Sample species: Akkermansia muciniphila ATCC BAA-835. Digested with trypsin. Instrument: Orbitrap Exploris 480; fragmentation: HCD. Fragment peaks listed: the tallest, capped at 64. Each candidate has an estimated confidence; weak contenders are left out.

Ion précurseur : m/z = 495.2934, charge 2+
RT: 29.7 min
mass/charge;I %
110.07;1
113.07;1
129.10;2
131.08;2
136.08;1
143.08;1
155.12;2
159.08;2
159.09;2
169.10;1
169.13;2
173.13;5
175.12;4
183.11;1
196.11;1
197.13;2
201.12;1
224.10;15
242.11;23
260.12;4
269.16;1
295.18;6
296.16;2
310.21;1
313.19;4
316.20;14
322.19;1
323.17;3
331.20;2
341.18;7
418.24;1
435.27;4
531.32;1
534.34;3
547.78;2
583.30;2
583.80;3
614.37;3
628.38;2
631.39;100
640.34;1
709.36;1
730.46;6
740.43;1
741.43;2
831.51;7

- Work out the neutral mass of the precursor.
  (m/z − 1.00728) × 2 = 988.572 Da.

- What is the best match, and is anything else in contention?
  * GTTVPVLFR (confidence 0.99)

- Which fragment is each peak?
  a2 = 131.08 | b2 = 159.08 | internal VP-28 = 169.13 | internal TV-28 = 173.13 | y1 = 175.12 | internal TV-18 = 183.11 | internal VP = 197.13 | internal TV = 201.12 | b3-18 = 242.11 | b3 = 260.12 | internal PVL = 310.21 | y5^2 = 316.20 | y2 = 322.19 | b4-18 = 341.18 | y3-17 = 418.24 | y3 = 435.27 | y4 = 534.34 | y5-17 = 614.37 | y5 = 631.39 | y6 = 730.46 | y7 = 831.51

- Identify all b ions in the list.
  b2 and b3.

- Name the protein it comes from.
  Biosynthetic arginine decarboxylase (speA, B2UM33), residues 69 to 77.

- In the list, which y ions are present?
  y1, y2, y3, y4, y5, y6 and y7.